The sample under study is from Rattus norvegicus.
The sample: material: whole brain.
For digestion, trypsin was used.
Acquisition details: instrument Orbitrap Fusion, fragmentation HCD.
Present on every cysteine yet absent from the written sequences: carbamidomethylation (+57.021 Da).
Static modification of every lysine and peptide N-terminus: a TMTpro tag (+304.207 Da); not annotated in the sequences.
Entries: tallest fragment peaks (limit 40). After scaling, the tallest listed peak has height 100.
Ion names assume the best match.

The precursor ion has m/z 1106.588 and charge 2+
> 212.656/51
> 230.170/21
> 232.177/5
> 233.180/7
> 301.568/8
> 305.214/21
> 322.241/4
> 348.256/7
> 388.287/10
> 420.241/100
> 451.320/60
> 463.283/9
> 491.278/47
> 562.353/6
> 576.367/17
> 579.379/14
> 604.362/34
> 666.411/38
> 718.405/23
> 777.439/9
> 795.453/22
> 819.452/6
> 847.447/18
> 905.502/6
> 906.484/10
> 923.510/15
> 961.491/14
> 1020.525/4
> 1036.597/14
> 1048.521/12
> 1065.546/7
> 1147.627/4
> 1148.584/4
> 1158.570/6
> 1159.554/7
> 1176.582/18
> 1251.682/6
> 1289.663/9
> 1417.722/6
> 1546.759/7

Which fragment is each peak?
| m/z | ion |
|---|---|
| 305.214 | whole tag |
| 420.241 | b1 |
| 451.320 | y1 |
| 463.283 | a2 |
| 491.278 | b2 |
| 562.353 | y2-NH3 |
| 576.367 | a3 |
| 579.379 | y2 |
| 604.362 | b3 |
| 666.411 | y3 |
| 718.405 | b4 |
| 777.439 | y4-H2O |
| 795.453 | y4 |
| 819.452 | a5 |
| 847.447 | b5 |
| 905.502 | y5-H2O |
| 906.484 | y5-NH3 |
| 923.510 | y5 |
| 961.491 | b6 |
| 1020.525 | a7 |
| 1036.597 | y6 |
| 1048.521 | b7 |
| 1147.627 | y7-NH3 |
| 1148.584 | a8 |
| 1158.570 | b8-H2O |
| 1159.554 | b8-NH3 |
| 1176.582 | b8 |
| 1251.682 | y8 |
| 1289.663 | b9 |
| 1417.722 | b10 |
| 1546.759 | b11 |

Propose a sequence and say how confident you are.
DALNENSQLQESQK
Conf.: near certain

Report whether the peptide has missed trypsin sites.
Missed sites: 0.

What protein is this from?
Melanoma inhibitory activity protein 2 (Mia2, A0A8I5ZSK4), residues 814 to 827.

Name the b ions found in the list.
b1, b2, b3, b4, b5, b6, b7, b8, b9, b10 and b11.

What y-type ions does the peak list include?
y1, y2, y3, y4, y5, y6 and y8.